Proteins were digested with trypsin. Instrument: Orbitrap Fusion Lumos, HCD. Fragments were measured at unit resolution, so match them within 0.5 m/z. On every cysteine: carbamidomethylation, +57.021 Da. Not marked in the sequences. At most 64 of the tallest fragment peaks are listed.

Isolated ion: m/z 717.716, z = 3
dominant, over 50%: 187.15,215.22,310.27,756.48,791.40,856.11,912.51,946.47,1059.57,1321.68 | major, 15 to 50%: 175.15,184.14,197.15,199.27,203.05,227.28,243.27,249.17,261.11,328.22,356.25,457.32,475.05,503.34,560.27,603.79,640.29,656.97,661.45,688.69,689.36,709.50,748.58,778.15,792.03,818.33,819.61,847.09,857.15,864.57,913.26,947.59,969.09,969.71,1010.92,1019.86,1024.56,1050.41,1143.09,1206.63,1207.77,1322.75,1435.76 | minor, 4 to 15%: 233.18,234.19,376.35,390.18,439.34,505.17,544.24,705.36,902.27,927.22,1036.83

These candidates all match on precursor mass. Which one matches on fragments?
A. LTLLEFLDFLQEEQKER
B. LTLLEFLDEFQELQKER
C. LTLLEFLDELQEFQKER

A. How many b and y ions does each candidate match? 17 for A, 13 for B and 13 for C.

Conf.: 99%
Fragment assignments: y_1 +R (175.15) | y_4 +QKE (560.27) | y_5 +E (689.36) | y_6 +E (818.33) | y_7 +Q (946.47) | y_8 +L (1059.57) | y_9 +F (1206.63) | y_9++ (603.79) | y_10 +D (1321.68) | y_10++ (661.45) | y_12++ +FL (791.40) | y_13++ +E (856.11) | y_14++ +L (912.51) | y_15++ +L (969.09) | y_16++ +T (1019.86) | b_2 +LT (215.22) | b_3 +L (328.22) | y_13-H2O++ (847.09) | b_2-H2O (197.15) | b_3-H2O (310.27) | a_2 (187.15) | y_7 13C (947.59) | y_9 13C (1207.77) | y_10 13C (1322.75)